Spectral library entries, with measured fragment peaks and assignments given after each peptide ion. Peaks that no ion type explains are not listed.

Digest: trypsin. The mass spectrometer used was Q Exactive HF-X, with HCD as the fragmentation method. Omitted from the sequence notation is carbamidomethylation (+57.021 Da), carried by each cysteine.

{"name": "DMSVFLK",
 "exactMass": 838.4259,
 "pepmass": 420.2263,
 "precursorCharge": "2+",
 "ms2": [[104.055, 10.2, "imm. M"], [120.083, 24.6, "imm. F"], [129.104, 12.7, "y1-H2O"], [130.088, 10.6, "y1-NH3"], [147.115, 25.0, "y1"], [159.115, 5.0, "internal SV-CO"], [187.110, 10.4, "internal SV"], [219.083, 100.0, "a2"], [229.067, 3.7, "b2-H2O"], [233.168, 5.3, "internal FL-CO"], [242.190, 3.6, "y2-H2O"], [247.078, 14.6, "b2"], [247.146, 3.5, "internal VF"], [260.200, 24.5, "y2"], [261.163, 3.2, "internal FL"], [316.100, 5.5, "b3-H2O"], [334.114, 2.6, "b3"], [334.180, 37.8, "internal SVF"], [407.271, 28.9, "y3"], [447.265, 4.0, "internal SVFL"], [506.341, 12.7, "y4"], [575.363, 2.9, "y5-H2O"], [593.374, 87.3, "y5"], [724.418, 2.3, "y6"]]}
Reliability: 99%

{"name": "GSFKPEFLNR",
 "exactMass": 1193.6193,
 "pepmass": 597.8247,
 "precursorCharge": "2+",
 "ms2": [[120.083, 26.3, "imm. F"], [175.121, 4.1, "y1"], [274.122, 7.3, "b3-H2O"], [276.174, 15.8, "internal FK"], [388.214, 3.7, "y6^2+"], [443.747, 1.5, "y7-NH3^2+"], [452.261, 9.6, "y7^2+"], [525.793, 1.4, "y8^2+"], [549.322, 6.6, "y4"], [678.365, 3.6, "y5"], [758.394, 3.2, "y6-NH3"], [775.419, 100.0, "y6"], [903.517, 6.0, "y7"]]}
Reliability: 99%

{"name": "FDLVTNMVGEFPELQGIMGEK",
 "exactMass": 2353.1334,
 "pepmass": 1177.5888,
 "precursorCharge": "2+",
 "ms2": [[120.082, 10.2, "imm. F"], [147.115, 8.6, "y1"], [201.126, 8.2, "internal VT"], [216.100, 11.1, "internal TN"], [263.106, 22.1, "b2"], [333.181, 23.8, "y3"], [345.162, 6.9, "internal NMV"], [347.142, 17.2, "internal TNM"], [376.191, 63.0, "b3"], [446.212, 14.5, "y4-H2O"], [447.268, 13.0, "a4"], [464.223, 40.2, "y4"], [468.250, 7.1, "internal PELQ"], [475.262, 16.2, "b4"], [577.312, 10.8, "y5"], [634.331, 39.9, "y6"], [672.344, 6.8, "b6-H2O"], [690.357, 9.5, "b6"], [762.395, 17.7, "y7"], [804.372, 17.3, "b7-NH3"], [821.396, 31.2, "b7"], [875.474, 21.9, "y8"], [903.443, 8.9, "b8-NH3"], [920.462, 10.8, "b8"], [1101.575, 100.0, "y10"], [1248.646, 46.8, "y11"], [1377.685, 11.9, "y12"], [1434.711, 90.8, "y13"], [1533.783, 36.3, "y14"], [1664.817, 12.0, "y15"]]}
Reliability: 99%